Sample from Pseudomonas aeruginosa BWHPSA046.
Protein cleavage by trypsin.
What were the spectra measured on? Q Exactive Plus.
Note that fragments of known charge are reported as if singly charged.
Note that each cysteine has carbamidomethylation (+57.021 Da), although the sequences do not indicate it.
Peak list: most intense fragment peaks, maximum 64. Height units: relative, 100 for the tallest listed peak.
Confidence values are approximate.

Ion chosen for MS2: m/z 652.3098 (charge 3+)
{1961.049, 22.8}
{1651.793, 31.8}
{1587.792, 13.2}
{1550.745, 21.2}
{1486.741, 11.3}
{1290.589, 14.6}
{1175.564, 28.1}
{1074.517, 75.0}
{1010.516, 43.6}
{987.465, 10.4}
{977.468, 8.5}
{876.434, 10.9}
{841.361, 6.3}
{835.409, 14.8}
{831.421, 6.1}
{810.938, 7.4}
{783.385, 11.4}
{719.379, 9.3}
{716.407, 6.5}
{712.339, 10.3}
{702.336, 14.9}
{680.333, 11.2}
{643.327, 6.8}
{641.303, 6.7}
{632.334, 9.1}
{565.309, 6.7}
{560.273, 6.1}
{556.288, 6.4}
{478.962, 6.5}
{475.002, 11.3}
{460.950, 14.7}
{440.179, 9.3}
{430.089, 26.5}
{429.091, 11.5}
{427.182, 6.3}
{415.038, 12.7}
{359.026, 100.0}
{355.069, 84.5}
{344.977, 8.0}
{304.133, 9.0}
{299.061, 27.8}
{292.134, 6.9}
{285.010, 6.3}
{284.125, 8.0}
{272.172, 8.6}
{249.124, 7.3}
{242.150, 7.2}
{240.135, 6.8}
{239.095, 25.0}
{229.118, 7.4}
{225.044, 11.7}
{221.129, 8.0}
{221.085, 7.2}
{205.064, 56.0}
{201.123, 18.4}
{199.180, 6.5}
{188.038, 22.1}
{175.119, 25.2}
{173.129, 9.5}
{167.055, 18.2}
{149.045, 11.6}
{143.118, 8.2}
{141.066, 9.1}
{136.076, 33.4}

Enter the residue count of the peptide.
The peptide is 18 residues long.

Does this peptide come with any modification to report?
Yes. To be listed: oxidation on M2 and oxidation on M17.

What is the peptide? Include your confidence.
GM[Oxidation]VTFLDTPGHAAFTAM[Oxidation]R, probability 99%

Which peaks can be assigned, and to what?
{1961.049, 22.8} ?
{1651.793, 31.8} y15
{1587.792, 13.2} y15-CH4SO
{1550.745, 21.2} y14
{1486.741, 11.3} y14-CH4SO
{1290.589, 14.6} y12
{1175.564, 28.1} y11
{1074.517, 75.0} y10
{1010.516, 43.6} y10-CH4SO
{987.465, 10.4} ?
{977.468, 8.5} y9
{876.434, 10.9} ?
{841.361, 6.3} ?
{835.409, 14.8} ?
{831.421, 6.1} ?
{810.938, 7.4} ?
{783.385, 11.4} y7
{719.379, 9.3} y7-CH4SO
{716.407, 6.5} ?
{712.339, 10.3} y6
{702.336, 14.9} y13++
{680.333, 11.2} ?
{643.327, 6.8} ?
{641.303, 6.7} y5
{632.334, 9.1} ?
{565.309, 6.7} ?
{560.273, 6.1} ?
{556.288, 6.4} ?
{478.962, 6.5} ?
{475.002, 11.3} ?
{460.950, 14.7} ?
{440.179, 9.3} ?
{430.089, 26.5} ?
{429.091, 11.5} ?
{427.182, 6.3} ?
{415.038, 12.7} ?
{359.026, 100.0} ?
{355.069, 84.5} ?
{344.977, 8.0} ?
{304.133, 9.0} b3
{299.061, 27.8} ?
{292.134, 6.9} ?
{285.010, 6.3} ?
{284.125, 8.0} ?
{272.172, 8.6} ?
{249.124, 7.3} ?
{242.150, 7.2} ?
{240.135, 6.8} b3-CH4SO
{239.095, 25.0} ?
{229.118, 7.4} ?
{225.044, 11.7} ?
{221.129, 8.0} ?
{221.085, 7.2} ?
{205.064, 56.0} b2
{201.123, 18.4} ?
{199.180, 6.5} ?
{188.038, 22.1} ?
{175.119, 25.2} y1
{173.129, 9.5} ?
{167.055, 18.2} ?
{149.045, 11.6} ?
{143.118, 8.2} ?
{141.066, 9.1} b2-CH4SO
{136.076, 33.4} ?

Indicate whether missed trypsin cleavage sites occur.
No missed cleavages.